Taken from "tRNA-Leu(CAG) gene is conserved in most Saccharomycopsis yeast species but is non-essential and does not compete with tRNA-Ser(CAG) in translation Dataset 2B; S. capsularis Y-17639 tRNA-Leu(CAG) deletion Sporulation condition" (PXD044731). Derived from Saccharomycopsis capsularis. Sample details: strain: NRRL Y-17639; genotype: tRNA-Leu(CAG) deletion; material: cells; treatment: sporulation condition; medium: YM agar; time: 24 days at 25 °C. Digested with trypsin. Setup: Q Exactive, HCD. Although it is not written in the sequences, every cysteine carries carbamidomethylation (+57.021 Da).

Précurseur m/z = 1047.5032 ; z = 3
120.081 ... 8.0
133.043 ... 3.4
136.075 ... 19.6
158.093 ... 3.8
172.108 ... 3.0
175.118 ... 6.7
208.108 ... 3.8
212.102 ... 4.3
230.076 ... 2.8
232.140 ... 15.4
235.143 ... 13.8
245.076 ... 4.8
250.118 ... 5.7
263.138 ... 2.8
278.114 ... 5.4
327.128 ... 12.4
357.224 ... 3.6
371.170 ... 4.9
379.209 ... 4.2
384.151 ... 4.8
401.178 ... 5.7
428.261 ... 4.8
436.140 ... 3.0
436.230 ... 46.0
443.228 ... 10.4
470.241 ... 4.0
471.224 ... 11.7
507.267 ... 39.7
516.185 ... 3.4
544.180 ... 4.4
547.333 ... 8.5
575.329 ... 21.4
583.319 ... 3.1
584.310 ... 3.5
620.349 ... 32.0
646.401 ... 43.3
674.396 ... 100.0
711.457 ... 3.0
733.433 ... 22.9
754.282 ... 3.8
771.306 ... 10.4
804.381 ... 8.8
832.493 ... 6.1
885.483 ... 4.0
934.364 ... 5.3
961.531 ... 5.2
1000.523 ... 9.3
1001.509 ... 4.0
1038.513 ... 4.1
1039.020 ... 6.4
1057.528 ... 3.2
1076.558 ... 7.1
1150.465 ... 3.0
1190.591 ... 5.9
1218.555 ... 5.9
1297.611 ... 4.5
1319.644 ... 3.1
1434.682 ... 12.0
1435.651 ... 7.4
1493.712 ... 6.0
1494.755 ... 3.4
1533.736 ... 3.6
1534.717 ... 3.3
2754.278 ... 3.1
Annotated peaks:
175.12  y1 +R
232.14  y2 +G
379.21  y3 +F
436.23  y4 +G
507.27  y5 +A
620.35  y6 +L
733.43  y7 +L
832.49  y8 +V
1076.56  y10 +DE
1319.64  y12 +EN
1434.68  y13 +D
1533.74  y14 +V
357.22  b3 +RVT
428.26  b4 +A
575.33  b5 +F
674.40  b6 +V
885.48  b8 +PN
1000.52  b9 +D
1057.53  b10 +G
804.38  b14^2+
158.09  y1-17
120.08  b2-17^2+
547.33  a5
646.40  a6
212.10  internal-PN
230.08  internal-ND
235.14  internal-YV-28
245.08  internal-DE
250.12  internal-NY-28
263.14  internal-YV
278.11  internal-NY
327.13  internal-PND
384.15  internal-PNDG
544.18  internal-PNDGC
133.04  immonium C(cam)
136.08  immonium Y
ID: RVTAFVPNDGCLNYVDENDEVLLAGFGR
Conf.: 99%
PTMs: only the fixed ones; Formula: C137H210N38O45S; Theoretical neutral mass: 3139.5033 Da; Precursor mass error: -4.9 ppm; Matched intensity: 78%; Bond coverage: 19 of 27; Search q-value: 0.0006; From protein: Ribosomal 40S subunit protein S23A (DASC09_032560, A0AAV5QMS8); Residues: 82-109; Precursor neutral mass: 3139.488 Da